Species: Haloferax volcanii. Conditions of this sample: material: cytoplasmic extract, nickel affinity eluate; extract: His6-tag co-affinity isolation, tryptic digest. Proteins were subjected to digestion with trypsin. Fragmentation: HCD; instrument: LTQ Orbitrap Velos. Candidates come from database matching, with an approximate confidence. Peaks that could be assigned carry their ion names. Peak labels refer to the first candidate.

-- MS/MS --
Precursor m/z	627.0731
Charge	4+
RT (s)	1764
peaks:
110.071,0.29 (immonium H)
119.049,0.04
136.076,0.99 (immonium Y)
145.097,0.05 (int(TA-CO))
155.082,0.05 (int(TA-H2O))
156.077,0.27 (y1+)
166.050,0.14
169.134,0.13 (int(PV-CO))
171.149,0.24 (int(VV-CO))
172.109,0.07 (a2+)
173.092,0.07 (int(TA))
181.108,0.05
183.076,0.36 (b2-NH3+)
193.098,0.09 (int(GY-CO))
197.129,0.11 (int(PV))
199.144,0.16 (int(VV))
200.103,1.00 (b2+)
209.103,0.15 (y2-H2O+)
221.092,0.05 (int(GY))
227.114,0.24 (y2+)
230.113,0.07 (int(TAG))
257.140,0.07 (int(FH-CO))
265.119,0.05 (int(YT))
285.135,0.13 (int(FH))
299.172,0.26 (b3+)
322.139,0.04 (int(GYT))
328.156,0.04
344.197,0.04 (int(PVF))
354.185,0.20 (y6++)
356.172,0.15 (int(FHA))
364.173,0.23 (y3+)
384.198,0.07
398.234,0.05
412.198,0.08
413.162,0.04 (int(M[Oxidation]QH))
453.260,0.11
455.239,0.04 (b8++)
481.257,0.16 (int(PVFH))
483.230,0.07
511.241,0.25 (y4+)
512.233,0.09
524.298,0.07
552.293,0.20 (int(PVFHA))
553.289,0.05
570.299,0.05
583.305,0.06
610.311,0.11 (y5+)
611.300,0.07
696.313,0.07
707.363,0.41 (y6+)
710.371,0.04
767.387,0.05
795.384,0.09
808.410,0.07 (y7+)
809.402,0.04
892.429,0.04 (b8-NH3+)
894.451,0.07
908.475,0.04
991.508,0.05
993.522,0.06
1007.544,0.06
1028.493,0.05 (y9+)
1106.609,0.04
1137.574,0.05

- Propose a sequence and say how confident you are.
  AQVVVM[Oxidation]QHPSVITAGYTPVFHAH
Probability correct: 95%

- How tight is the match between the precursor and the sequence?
  Against the calculated m/z of 627.0731, the error is -0.1 ppm.

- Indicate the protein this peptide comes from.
  Elongation factor 1-alpha (tuf, A0A6C0USX6), residues 319 to 341; the same sequence is also encoded elsewhere (other genes: 1).

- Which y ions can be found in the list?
  y1, y2, y3, y4, y5, y6, y7 and y9.

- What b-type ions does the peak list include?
  b2, b3 and b8.